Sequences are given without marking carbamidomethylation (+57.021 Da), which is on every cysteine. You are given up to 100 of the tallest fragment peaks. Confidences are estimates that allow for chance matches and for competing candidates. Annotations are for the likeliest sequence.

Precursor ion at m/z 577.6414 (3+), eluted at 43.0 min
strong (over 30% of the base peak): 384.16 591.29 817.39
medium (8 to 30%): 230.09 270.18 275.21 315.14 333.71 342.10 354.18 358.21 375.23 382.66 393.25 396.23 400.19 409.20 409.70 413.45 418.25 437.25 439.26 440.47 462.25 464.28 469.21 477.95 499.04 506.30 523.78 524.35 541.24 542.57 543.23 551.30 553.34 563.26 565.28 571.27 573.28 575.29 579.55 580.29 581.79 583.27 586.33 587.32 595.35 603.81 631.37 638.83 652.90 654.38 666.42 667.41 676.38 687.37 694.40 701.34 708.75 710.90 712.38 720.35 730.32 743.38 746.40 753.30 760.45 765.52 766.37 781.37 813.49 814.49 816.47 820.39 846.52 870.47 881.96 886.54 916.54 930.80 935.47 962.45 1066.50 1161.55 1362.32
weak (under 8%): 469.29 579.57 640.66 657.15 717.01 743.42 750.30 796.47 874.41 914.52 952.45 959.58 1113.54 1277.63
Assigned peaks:
462.25  y3 +WTR
591.29  y4 +E
817.39  y6 +PE
409.20  y6^2
553.34  b5
666.42  b6 +L
333.71  b6^2
813.49  b7 +F
914.52  b8 +T
506.30  b9^2 +P
573.28  y4-H2O
400.19  y6-H2O^2
1161.55  y9-NH3
743.38  y12-H2O^2
796.47  b7-NH3
886.54  a8
687.37  internal-PLDLFT
814.49  b7 iso1
Top candidate: VKPLDLFTPEEWTR (firm, 99%)
Elemental formula: C81H123N19O23; Monoisotopic mass: 1729.9039 Da; Mass error: -0.9 ppm; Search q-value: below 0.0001; Source protein: Fatty acid desaturase (CCNA_03535, A0A0H3CCH6); Position in protein: 7-20; Order not shown by the fragments: V1-D5, W12-R14

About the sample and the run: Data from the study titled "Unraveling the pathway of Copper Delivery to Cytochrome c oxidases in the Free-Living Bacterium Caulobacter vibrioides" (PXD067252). The sample under study is from Caulobacter vibrioides NA1000. Conditions of this sample: strain: NA1000; material: whole cells. Cleaved with trypsin. Instrument of acquisition: timsTOF Pro.